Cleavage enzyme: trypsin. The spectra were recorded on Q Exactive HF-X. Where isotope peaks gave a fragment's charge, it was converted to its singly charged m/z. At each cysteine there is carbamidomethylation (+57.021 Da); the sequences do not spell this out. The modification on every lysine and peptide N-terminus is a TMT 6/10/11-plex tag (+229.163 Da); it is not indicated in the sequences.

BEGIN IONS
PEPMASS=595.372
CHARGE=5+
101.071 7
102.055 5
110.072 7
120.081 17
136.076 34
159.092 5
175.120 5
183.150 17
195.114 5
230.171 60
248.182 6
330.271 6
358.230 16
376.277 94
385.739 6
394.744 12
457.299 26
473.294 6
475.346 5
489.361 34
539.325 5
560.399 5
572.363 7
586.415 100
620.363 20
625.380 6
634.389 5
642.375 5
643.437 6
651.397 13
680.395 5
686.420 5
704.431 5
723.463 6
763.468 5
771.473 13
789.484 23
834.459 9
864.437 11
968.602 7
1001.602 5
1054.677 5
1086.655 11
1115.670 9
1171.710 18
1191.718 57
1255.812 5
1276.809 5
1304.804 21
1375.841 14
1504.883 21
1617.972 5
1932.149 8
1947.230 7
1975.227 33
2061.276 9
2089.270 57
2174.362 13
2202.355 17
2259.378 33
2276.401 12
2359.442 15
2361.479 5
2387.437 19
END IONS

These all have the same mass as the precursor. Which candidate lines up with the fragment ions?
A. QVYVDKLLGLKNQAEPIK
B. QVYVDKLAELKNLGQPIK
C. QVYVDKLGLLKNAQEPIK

B, i.e. QVYVDKLAELKNLGQPIK.

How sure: 99%
Fragment annotation: 376.28: y_1, 489.36: y_2, 586.42: y_3, 358.23: b_1, 457.30: b_2, 620.36: b_3, 834.46: b_5, 1191.72: b_6, 1304.80: b_7, 1375.84: b_8, 1504.88: b_9, 1617.97: b_10, 1975.23: b_11, 2089.27: b_12, 2202.36: b_13, 2259.38: b_14, 2387.44: b_15, 1276.81: a_7, 1947.23: a_11, 2061.28: a_12, 2174.36: a_13, 2359.44: a_15, 473.29: int DK, 572.36: int VDK, 101.07: imm Q, 102.06: imm E, 136.08: imm Y, 230.17: whole tag